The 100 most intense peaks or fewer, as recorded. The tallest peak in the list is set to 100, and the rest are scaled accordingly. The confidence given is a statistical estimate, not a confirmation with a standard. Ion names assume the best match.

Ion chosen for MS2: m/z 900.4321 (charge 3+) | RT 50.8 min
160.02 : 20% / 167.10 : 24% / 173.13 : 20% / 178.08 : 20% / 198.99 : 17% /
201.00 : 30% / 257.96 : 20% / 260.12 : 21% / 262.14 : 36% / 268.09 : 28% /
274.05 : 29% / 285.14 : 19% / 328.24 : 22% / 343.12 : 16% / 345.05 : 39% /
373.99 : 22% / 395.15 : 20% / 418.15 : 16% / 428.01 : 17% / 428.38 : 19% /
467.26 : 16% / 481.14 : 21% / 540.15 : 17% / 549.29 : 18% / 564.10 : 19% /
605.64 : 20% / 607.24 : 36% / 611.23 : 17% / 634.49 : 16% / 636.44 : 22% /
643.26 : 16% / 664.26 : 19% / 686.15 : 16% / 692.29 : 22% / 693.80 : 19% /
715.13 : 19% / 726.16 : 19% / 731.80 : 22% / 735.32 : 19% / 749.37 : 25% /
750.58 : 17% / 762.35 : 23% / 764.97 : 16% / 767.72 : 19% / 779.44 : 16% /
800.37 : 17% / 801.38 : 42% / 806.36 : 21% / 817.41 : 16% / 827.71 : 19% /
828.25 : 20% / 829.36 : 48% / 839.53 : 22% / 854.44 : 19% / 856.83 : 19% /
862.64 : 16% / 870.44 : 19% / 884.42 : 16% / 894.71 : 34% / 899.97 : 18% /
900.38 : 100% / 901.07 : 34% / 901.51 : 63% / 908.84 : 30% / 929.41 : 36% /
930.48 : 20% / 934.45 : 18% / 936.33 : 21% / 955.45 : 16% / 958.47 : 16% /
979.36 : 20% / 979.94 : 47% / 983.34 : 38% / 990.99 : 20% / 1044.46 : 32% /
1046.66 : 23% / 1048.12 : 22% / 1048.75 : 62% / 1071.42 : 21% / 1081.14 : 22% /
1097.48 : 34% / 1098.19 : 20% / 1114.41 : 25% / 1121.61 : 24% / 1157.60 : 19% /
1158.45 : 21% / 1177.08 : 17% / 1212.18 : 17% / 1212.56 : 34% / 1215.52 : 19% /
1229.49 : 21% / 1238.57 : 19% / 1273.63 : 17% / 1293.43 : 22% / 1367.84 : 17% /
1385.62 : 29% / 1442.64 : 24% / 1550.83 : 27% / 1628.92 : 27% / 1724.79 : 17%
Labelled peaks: 262.14 y2 +DK; 607.24 y5 +SEE; 735.32 y6 +K; 929.41 y7 +H[+57.0215]; 1044.46 y8 +D; 1157.60 y9 +L; 1385.62 y11 +LD; 693.80 y11++; 936.33 y15++; 979.94 y16++ +S; 1048.12 y17++ +H; 1121.61 y18++ +F; 829.36 b7; 1071.42 b9 +LE; 1177.08 y19-H2O++; 173.13 a2; 894.71 precursor-H2O+++; 930.48 y7 isotope
Proposed peptide: LSQEFHSLEDKLDLDH[+57.0215]KSEEDK
Confidence in the match: 80%
Observed mass: 2698.274 Da

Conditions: The protein sample was treated with trypsin for digestion. The technique used to fragment the peptides was HCD. Fragments were measured at unit resolution, so match them within 0.5 m/z.